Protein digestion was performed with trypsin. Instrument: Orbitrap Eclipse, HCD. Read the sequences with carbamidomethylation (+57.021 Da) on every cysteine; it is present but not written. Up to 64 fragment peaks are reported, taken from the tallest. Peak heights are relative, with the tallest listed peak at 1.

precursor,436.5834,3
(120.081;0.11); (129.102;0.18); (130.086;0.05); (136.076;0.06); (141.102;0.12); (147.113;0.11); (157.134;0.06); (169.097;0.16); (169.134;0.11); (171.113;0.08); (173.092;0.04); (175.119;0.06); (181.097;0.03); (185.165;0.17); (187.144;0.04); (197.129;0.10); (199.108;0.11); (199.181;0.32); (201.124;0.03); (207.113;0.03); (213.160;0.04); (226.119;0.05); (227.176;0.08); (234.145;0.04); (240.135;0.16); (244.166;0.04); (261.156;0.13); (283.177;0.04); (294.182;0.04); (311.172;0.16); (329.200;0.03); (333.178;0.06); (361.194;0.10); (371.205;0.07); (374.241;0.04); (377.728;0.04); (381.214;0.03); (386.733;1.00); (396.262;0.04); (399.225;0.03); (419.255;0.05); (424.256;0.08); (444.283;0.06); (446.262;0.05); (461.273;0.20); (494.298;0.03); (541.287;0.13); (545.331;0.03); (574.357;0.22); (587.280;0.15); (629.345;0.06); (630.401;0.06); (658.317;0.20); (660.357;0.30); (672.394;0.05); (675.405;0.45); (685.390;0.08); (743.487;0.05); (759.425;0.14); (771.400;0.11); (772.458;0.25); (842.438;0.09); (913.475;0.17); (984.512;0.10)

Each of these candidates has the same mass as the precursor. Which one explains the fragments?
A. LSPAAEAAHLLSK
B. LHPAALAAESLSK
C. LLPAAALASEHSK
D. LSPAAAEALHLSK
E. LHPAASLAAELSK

C, i.e. LLPAAALASEHSK.

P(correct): 0.99
Fragment annotation:
* 129.102 = y1-H2O
* 130.086 = y1-NH3
* 147.113 = y1
* 199.181 = a2
* 227.176 = b2
* 234.145 = y2
* 240.135 = PAA internal
* 311.172 = PAAA internal
* 361.194 = y11+++
* 371.205 = y3
* 424.256 = PAAAL internal
* 541.287 = y11++
* 587.280 = y5
* 658.317 = y6
* 771.400 = y7
* 842.438 = y8
* 913.475 = y9
* 984.512 = y10
Likely co-fragmented peptide: VPTISINK [z=2] - b2 197.129, y2 261.156, y3 374.241, y4 461.273, y5 574.357, y6 675.405, y7 772.458